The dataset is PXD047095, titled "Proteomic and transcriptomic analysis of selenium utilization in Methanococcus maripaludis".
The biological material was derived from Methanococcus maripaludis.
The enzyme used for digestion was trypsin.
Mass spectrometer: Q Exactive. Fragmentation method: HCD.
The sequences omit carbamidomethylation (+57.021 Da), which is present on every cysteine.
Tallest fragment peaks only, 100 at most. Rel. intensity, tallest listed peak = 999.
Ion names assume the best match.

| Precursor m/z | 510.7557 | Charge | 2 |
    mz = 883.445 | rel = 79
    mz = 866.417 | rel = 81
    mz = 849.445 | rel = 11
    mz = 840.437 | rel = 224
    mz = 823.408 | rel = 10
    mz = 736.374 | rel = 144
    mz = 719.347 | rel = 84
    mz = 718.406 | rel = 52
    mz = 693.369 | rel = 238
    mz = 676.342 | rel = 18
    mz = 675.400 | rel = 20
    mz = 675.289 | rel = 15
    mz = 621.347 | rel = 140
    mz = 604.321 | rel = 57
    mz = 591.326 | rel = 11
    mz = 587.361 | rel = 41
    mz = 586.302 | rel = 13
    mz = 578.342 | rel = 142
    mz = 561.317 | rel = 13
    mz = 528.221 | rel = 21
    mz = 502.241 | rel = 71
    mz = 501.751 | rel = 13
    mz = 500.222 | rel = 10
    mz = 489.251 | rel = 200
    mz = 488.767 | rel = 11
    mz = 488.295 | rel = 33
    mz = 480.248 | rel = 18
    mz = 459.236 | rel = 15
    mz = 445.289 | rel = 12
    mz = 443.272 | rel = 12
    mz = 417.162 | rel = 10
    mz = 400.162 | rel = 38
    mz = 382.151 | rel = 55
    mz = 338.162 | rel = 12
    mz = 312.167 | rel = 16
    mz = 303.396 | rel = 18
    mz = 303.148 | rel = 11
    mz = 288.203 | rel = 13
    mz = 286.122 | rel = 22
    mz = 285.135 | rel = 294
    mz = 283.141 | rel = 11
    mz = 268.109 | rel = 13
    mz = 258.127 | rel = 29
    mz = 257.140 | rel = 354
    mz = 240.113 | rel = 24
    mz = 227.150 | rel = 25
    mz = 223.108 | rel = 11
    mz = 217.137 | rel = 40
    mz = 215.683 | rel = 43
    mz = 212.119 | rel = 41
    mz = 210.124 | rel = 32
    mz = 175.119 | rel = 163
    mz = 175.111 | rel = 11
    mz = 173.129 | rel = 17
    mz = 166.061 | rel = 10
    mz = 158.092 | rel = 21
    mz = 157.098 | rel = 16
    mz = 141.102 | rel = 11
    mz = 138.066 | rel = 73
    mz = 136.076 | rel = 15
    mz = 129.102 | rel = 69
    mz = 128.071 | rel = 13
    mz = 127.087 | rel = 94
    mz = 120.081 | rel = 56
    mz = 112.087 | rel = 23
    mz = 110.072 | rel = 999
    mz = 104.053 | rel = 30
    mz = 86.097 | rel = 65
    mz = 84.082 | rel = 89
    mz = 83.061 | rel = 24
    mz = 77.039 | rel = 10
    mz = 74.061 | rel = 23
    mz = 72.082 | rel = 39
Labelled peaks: {"110.072": "imm H", "112.087": "imm R-NH3", "120.081": "imm F", "158.092": "y1-NH3", "175.119": "y1", "257.140": "a2", "285.135": "b2", "382.151": "b3-H2O", "400.162": "b3", "500.222": "a5", "501.751": "precursor-H2O++", "502.241": "precursor-NH3++", "528.221": "b5", "604.321": "y5-NH3", "621.347": "y5", "675.289": "b6", "719.347": "y6-NH3", "736.374": "y6", "866.417": "y7-NH3", "883.445": "y7"}
Ranking:
  HFDGAFK[Carbamyl]R 90%
Elemental formula: C46H65N15O12 | Mass error: +3.1 ppm | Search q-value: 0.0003 | Neutral mass: 1019.497 Da | Order not shown by the fragments: G4-A5